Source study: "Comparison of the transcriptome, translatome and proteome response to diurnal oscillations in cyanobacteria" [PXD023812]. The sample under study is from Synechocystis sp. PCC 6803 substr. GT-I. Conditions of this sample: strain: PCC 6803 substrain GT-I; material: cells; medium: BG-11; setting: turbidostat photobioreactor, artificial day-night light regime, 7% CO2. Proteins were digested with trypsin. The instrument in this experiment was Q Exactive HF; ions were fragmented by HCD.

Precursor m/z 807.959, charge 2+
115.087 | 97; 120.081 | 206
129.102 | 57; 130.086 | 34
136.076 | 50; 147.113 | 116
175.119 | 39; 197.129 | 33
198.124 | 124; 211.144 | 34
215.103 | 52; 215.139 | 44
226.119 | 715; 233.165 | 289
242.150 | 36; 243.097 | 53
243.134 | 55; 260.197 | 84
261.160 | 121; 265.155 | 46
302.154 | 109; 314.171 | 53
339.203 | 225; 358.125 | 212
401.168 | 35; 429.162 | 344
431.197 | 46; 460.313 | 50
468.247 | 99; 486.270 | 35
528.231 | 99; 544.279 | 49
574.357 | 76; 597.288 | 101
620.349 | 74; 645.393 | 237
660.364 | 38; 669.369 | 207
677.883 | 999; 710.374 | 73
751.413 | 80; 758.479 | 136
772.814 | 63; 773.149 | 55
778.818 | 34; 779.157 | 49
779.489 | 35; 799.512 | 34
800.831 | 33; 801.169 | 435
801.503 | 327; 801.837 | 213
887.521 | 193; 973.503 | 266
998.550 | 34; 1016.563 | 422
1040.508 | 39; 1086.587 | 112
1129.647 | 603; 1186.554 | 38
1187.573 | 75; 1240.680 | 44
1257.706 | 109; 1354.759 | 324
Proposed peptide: IFPQLEEIANSLLK (0.99)
Formula: C75H123N17O22 | Calculated mass: 1613.9029 Da | From protein: CRISPR-associated protein TM1812 (slr7061, Q6ZED7) | Organism: Synechocystis sp. | Order taken from the database: S11-L12
What each peak is: {"120.081": "imm F", "129.102": "y(1)-H2O", "130.086": "y(1)-NH3", "147.113": "y(1)", "198.124": "int PQ-CO", "215.139": "int LE-CO", "226.119": "int PQ", "233.165": "a(2)", "242.150": "int QL", "243.134": "int LE", "260.197": "y(2)", "261.160": "b(2)", "314.171": "int EIA", "339.203": "int PQL", "460.313": "y(4)", "468.247": "int PQLE", "486.270": "b(4)", "574.357": "y(5)", "597.288": "int PQLEE", "620.349": "y(11)-H2O++", "645.393": "y(6)", "669.369": "y(12)-NH3++", "677.883": "y(12)++", "710.374": "int PQLEEI", "751.413": "y(13)++", "758.479": "y(7)", "887.521": "y(8)", "998.550": "y(9)-H2O", "1016.563": "y(9)", "1129.647": "y(10)", "1240.680": "y(11)-NH3", "1257.706": "y(11)", "1354.759": "y(12)"}